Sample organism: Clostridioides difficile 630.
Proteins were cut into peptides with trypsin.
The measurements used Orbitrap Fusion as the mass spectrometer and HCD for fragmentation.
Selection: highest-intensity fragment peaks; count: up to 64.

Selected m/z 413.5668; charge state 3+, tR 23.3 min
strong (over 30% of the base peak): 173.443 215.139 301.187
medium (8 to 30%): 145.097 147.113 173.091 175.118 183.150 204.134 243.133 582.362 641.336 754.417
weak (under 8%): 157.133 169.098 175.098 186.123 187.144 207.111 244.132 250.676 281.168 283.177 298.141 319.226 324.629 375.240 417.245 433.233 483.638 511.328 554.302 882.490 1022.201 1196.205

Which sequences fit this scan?
ITAAQISHIER [99%]

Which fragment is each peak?
y1 175.118
a2 187.144
b2 215.139
y3 417.245
y7-NH3++ 433.233
y4 554.302
y5 641.336
y6 754.417

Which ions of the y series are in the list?
y1, y3, y4, y5 and y6.

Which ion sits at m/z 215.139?
What appears at m/z 215.139 is b2, namely the first 2 residues (IT), charge 1+.